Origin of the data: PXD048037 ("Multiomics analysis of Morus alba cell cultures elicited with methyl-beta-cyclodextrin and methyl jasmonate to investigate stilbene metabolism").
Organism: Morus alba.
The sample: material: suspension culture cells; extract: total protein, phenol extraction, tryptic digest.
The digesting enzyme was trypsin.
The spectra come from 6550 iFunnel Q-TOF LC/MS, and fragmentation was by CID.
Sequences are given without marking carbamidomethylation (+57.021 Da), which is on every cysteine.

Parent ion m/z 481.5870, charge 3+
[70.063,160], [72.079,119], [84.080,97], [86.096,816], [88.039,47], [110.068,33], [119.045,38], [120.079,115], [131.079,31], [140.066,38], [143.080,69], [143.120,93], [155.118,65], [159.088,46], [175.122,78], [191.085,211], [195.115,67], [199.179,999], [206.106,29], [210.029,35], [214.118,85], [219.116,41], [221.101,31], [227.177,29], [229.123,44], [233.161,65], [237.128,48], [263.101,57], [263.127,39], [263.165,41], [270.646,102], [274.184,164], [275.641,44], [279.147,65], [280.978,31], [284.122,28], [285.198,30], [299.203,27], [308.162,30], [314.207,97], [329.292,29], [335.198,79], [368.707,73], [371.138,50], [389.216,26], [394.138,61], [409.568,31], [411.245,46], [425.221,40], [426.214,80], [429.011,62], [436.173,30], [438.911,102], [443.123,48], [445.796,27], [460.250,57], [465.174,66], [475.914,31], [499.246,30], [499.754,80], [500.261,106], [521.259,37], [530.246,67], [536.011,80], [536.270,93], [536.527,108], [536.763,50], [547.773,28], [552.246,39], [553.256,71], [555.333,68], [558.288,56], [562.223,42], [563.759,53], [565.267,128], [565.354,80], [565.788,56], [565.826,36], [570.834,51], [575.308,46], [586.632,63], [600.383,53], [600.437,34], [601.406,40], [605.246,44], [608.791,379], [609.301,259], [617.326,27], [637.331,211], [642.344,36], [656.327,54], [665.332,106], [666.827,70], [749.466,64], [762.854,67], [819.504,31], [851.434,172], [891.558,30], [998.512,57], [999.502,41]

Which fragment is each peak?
[(70.063, "immonium P"), (72.079, "immonium V"), (86.096, "immonium L/I"), (88.039, "immonium D"), (120.079, "immonium F"), (175.122, "y1"), (199.179, "a2"), (227.177, "b2"), (263.101, "int(FD)"), (270.646, "y4 2+"), (274.184, "y2"), (314.207, "b3"), (368.707, "y6 2+"), (426.214, "y7 2+"), (475.914, "precursor-NH3 3+"), (499.754, "y8 2+"), (565.267, "y9 2+"), (608.791, "y10 2+"), (637.331, "y5"), (656.327, "y11-H2O 2+"), (665.332, "y11 2+"), (851.434, "y7"), (998.512, "y8")]

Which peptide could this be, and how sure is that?
ILSMFDVPHEVR
Certainty: 0.99

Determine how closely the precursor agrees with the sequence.
The error is +0.3 ppm relative to the theoretical m/z of 481.5869.

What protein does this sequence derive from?
phosphoribosylaminoimidazole carboxylase (L484_024548, W9RQT0, Morus notabilis), residues 484 to 495.